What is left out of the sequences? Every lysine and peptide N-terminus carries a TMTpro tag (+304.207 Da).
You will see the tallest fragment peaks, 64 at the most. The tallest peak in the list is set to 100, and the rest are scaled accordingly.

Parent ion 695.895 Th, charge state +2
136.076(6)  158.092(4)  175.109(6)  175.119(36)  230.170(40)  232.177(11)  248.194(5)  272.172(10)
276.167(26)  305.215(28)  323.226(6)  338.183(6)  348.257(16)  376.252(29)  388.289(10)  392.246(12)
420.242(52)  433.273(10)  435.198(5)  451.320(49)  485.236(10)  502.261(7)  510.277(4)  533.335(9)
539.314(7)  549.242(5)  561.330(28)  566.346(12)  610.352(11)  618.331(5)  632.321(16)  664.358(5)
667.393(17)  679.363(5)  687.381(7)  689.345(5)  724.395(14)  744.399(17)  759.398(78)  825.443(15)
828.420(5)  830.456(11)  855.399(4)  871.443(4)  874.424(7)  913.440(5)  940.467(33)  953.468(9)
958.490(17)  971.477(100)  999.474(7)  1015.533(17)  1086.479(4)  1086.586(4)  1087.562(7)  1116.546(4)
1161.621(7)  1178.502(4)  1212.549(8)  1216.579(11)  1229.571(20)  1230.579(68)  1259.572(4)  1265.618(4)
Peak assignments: y_1 +K 451.32; y_2 +D 566.35; y_3 +T 667.39; y_4 +Y 830.46; y_6 +GQ 1015.53; b_1 +A 376.25; b_2 +G 433.27; b_3 +Q 561.33; b_4 +Y 724.40; b_5 +T 825.44; b_6 +D 940.47; a_1 348.26; a_3 533.34; parent-17(2+) 687.38; imm. Y 136.08; cleaved tag 305.22
Likeliest peptide: AGQYTDK
Estimated confidence: almost certain
Elemental formula: C49[13C]14H101N11[15N]4O19; Intensity explained: 30%; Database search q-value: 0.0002; Protein's organism: Mus musculus; Observed mass: 1389.775 Da; Order not shown by the fragments: none

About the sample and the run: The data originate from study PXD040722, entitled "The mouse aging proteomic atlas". The sample is from Mus musculus. Experimental condition: strain: C57BL/6J; genotype: wild type; mixed in run: ages 6, 15, 24 and 30 months. Digested with trypsin. These spectra were measured on Orbitrap Fusion Lumos.